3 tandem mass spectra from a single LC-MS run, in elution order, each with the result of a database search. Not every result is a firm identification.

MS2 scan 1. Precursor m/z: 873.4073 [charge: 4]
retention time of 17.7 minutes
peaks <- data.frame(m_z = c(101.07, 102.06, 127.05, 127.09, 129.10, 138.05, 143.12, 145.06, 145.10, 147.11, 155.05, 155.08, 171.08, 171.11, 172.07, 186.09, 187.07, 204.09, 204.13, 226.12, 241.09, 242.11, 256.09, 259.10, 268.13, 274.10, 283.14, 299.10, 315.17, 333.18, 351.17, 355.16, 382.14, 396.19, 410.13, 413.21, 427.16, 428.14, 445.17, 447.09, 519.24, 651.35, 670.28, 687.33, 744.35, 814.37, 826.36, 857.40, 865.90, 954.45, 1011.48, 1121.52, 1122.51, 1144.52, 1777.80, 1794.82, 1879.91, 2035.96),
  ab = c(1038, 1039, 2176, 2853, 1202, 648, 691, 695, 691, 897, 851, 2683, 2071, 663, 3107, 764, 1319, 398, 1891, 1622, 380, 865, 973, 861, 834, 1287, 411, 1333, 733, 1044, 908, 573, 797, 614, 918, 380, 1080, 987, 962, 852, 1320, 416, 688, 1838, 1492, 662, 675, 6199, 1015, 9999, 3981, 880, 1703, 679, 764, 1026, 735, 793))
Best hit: GNSGEP(ox)GAP(ox)GNKGDTGAKGEP(ox)GPTGIQGPP(ox)GPAGEEGK (0.30); or GNSGEPGAP(ox)GNKGDTGAKGEP(ox)GP(ox)TGIQGPP(ox)GPAGEEGK (0.05); or anything else (0.65)
Positional isomers that this scan does not fully resolve.
Annotation (first sequence): 954.45 [y10], 857.40 [y9], 1011.48 [y11], 172.07 [b2], 127.09 [GP-CO internal], 155.08 [GP internal], 127.05 [SG-H2O internal], 171.08 [P(ox)G internal], 204.13 [y2], 687.33 [y7], 1122.51 [y12-NH3], 226.12 [GPA internal], 744.35 [y8], 299.10 [b4-NH3], 519.24 [y5], 187.07 [GE internal], 274.10 [SGE internal], 129.10 [y1-H2O], 427.16 [b5-H2O], 333.18 [y3], 102.06 [imm(E)], 101.07 [imm(Q)], 428.14 [b5-NH3], 256.09 [SGE-H2O internal], 445.17 [b5], 147.11 [y1], 1121.52 [y12-H2O], 242.11 [P(ox)GA internal], 259.10 [b3], 155.05 [b2-NH3], 268.13 [P(ox)GP internal], 186.09 [QG internal], 315.17 [y3-H2O], 145.06 [SG internal], 143.12 [GI-CO internal], 171.11 [GI internal], 814.37 [b18(2+)], 396.19 [QGPP(ox) internal], 355.16 [P(ox)GAP(ox) internal], 283.14 [QGP internal], 241.09 [b3-H2O], 413.21 [P(ox)GNK internal]

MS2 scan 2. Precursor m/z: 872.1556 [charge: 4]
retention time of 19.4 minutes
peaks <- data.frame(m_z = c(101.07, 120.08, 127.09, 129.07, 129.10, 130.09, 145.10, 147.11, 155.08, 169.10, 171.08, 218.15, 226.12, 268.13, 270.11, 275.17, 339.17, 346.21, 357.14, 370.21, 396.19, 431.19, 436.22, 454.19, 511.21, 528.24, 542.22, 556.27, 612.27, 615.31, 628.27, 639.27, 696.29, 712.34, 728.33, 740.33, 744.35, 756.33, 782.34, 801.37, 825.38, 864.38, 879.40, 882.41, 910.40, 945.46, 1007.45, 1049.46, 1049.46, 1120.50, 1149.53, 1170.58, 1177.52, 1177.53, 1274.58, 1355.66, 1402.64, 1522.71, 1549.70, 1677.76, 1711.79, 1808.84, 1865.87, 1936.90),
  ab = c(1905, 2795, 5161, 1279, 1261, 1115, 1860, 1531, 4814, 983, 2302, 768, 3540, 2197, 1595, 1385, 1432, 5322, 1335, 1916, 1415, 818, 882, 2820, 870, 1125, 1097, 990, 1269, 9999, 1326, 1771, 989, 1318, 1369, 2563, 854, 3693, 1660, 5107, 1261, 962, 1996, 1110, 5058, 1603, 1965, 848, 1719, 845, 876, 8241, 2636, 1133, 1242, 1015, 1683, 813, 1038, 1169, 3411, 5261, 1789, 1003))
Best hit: GAP(ox)GDRGEPGPP(ox)GPAGFAGPP(ox)GADGQP(ox)GAKGEPGDAGAK (0.60); or GAPGDRGEP(ox)GPP(ox)GPAGFAGPP(ox)GADGQP(ox)GAKGEPGDAGAK (0.15); or anything else (0.25)
Positional isomers that this scan does not fully resolve.
Annotation (first sequence): 615.31 [y7], 1170.58 [y13], 346.21 [y4], 1808.84 [y20], 127.09 [PG-CO internal], 801.37 [y9], 910.40 [b10], 155.08 [PG internal], 756.33 [b8], 226.12 [GPA internal], 1711.79 [y19], 454.19 [PP(ox)GAD internal], 120.08 [imm(F)], 1177.52 [b13], 171.08 [P(ox)G internal], 268.13 [GPP(ox) internal], 879.40 [b20-NH3(2+)], 1007.45 [b11], 370.21 [P(ox)GAK internal], 101.07 [a2], 1865.87 [y21], 1402.64 [b16], 270.11 [PGD internal], 147.11 [y1], 339.17 [P(ox)GPA internal], 396.19 [P(ox)GPAG internal], 275.17 [y3], 728.33 [a8], 357.14 [AP(ox)GD internal], 628.27 [P(ox)GDRGE internal], 129.07 [b2], 129.10 [y1-H2O], 1274.58 [b14], 1677.76 [b19], 130.09 [y1-NH3], 882.41 [a10], 542.22 [P(ox)GADGQ internal], 1549.70 [b17], 1355.66 [y15], 1936.90 [y22], 556.27 [P(ox)GAKGE internal], 169.10 [PA internal], 436.22 [PP(ox)GPA internal], 1149.53 [a13], 511.21 [PP(ox)GADG internal], 744.35 [y8], 1120.50 [b12], 218.15 [y2]

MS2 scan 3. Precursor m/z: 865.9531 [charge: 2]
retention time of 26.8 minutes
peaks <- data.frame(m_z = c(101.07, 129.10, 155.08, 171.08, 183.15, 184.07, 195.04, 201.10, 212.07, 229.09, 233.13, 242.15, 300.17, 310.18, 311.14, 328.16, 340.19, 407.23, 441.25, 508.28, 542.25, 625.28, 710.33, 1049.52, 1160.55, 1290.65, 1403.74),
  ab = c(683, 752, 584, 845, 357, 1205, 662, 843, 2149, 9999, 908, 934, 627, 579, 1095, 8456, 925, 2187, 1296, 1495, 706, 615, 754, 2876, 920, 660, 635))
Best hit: NNVILQPLQ(deam)SDTPYK (0.95)
Annotation: 229.09 [b2], 328.16 [b3], 1049.52 [y9], 407.23 [y3], 212.07 [b2-NH3], 508.28 [y4], 441.25 [b4], 311.14 [b3-NH3], 242.15 [LQ internal], 340.19 [PLQ(deam) internal], 1160.55 [y10-NH3], 201.10 [a2], 710.33 [y6], 129.10 [y1-H2O], 542.25 [PLQ(deam)SD internal], 101.07 [imm(Q)], 1290.65 [y11], 1403.74 [y12], 300.17 [a3], 310.18 [y2]

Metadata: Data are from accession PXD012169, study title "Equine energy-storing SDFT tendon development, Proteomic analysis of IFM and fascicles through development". Sample source (organism): Equus caballus. Experimental condition: material: superficial digital flexor tendon fascicles; time: 0-1 month. Proteolysis: trypsin. The data come from Q Exactive.